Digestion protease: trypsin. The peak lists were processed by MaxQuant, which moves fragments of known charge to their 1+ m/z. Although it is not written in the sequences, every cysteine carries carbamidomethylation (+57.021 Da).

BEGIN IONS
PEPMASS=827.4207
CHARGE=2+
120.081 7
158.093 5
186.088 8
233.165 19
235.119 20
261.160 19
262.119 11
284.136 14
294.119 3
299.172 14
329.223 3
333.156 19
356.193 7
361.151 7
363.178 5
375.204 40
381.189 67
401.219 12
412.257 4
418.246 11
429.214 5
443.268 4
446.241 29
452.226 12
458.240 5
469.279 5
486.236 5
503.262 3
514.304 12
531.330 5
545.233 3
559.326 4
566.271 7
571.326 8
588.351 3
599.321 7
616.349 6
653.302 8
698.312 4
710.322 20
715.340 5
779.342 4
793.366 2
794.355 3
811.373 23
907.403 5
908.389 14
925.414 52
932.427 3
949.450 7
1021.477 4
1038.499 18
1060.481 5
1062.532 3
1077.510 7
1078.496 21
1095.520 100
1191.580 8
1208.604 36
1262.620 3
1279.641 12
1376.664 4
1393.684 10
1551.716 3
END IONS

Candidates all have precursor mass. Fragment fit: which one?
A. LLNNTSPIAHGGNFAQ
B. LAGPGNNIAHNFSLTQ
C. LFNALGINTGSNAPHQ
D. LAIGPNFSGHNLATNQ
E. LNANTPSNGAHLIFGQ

Option C. Count the b and y ions that match: 0 for A, 0 for B, 18 for C, 0 for D and 2 for E.

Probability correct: 99%
Peak identities:
284.136,y2+
381.189,y3+
452.226,y4+
566.271,y5+
653.302,y6+
710.322,y7+
811.373,y8+
925.414,y9+
1038.499,y10+
1095.520,y11+
1208.604,y12+
1279.641,y13+
1393.684,y14+
261.160,b2+
375.204,b3+
446.241,b4+
559.326,b5+
616.349,b6+
363.178,y3-H2O+
793.366,y8-H2O+
907.403,y9-H2O+
908.389,y9-NH3+
1021.477,y10-NH3+
1077.510,y11-H2O+
1078.496,y11-NH3+
1191.580,y12-NH3+
1262.620,y13-NH3+
1376.664,y14-NH3+
429.214,b4-NH3+
599.321,b6-NH3+
233.165,a2+
418.246,a4+
531.330,a5+
588.351,a6+
158.093,int NA-CO
186.088,int NA
235.119,int PH
262.119,int FN
299.172,int NAL
333.156,int FNA
356.193,int NALG
120.081,F immonium